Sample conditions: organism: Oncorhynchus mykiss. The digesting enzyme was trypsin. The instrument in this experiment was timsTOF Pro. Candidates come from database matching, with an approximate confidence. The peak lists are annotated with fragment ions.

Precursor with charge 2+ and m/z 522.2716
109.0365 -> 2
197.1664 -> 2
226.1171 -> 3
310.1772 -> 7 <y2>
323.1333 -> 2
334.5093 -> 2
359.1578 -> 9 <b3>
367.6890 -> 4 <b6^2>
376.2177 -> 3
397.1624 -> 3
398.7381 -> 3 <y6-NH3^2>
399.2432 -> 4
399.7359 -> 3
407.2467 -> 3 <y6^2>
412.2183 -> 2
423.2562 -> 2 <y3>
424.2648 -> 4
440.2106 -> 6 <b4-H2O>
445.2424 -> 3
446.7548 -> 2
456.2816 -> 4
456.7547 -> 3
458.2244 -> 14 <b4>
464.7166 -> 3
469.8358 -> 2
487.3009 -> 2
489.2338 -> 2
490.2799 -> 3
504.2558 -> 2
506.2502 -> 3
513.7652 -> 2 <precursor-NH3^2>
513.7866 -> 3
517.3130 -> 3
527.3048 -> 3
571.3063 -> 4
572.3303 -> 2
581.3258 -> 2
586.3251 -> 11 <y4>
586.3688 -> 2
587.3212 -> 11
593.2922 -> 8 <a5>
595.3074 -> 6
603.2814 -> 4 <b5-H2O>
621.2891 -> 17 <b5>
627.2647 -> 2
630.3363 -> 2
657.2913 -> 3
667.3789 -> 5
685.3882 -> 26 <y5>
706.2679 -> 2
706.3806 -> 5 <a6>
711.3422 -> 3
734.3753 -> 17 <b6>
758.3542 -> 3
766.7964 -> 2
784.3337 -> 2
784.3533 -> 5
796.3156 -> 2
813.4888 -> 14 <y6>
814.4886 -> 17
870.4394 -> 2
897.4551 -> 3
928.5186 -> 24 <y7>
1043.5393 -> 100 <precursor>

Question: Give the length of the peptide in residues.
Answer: Residue count: 8.

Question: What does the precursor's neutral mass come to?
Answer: Multiplying (m/z − 1.00728) by 2 gives a neutral mass of 1042.529 Da.

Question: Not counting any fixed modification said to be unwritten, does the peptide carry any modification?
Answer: No, none.

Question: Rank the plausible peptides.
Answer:
* DDKVYIYK (99%)

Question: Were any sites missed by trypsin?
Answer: The sequence shows 1: after K3.

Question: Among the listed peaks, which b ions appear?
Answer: b3, b4, b5 and b6.

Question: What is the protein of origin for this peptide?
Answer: Hemopexin (hpxa, A0A8C7LH87, Oncorhynchus mykiss), residues 329 to 336; the same sequence is also encoded elsewhere (other genes: 2).

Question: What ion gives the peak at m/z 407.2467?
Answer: Peak at m/z 407.2467, assigned y6^2: the last 6 residues (KVYIYK), charge 2+.